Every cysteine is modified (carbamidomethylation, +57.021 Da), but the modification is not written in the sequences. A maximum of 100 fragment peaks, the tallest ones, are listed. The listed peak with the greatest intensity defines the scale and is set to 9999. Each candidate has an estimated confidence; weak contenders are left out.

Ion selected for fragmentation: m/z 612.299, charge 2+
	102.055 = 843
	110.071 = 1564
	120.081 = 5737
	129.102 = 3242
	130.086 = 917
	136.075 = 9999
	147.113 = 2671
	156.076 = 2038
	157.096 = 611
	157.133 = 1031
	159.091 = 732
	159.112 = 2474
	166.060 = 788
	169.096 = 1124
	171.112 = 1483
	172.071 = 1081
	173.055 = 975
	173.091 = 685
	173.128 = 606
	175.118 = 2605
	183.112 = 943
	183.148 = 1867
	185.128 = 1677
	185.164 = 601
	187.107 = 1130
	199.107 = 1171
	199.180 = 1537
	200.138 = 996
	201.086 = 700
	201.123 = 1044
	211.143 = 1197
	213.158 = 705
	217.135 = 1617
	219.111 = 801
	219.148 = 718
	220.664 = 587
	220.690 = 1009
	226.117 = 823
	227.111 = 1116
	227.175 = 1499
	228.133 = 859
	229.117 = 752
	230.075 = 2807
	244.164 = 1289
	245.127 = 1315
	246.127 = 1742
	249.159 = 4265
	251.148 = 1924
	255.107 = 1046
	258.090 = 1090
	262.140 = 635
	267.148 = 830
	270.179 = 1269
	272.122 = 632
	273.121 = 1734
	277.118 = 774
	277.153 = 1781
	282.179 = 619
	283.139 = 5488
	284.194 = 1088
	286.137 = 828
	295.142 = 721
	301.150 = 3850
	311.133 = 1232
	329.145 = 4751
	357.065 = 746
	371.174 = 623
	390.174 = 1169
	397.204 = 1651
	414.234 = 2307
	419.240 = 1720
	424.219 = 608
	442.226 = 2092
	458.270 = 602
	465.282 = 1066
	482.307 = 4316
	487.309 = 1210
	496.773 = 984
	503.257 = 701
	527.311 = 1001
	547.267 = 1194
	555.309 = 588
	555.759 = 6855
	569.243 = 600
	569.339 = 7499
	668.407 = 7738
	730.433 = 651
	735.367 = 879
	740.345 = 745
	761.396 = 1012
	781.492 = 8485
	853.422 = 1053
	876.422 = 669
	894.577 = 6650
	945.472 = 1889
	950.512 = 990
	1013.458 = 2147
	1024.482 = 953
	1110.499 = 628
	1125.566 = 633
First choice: IPCLDSYLDK [99%]
Modifications: only the fixed ones
Formula: C54H86N12O18S
Calculated mass: 1222.5904 Da
Matched intensity: 18%
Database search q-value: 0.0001
Precursor neutral mass: 1222.583 Da
Residues the ladder does not order: D5-L8
Peaks accounted for: 129.102 -> y1-18; 130.086 -> y1-17; 136.075 -> imm(Y); 147.113 -> y1; 183.148 -> a2; 211.143 -> b2; 262.140 -> y2; 371.174 -> b3; 555.759 -> y9^2; 740.345 -> y6; 853.422 -> y7; 1013.458 -> y8

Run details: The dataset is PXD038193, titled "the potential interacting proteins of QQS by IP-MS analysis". Source species: Arabidopsis thaliana. Sample conditions: material: anthers; time: flower stage 12-15; genotype: QQS overexpression (35S:QQS-GFP); extract: anti-GFP immunoprecipitation. Cleavage enzyme: trypsin. Instrument: LTQ; fragmentation: HCD.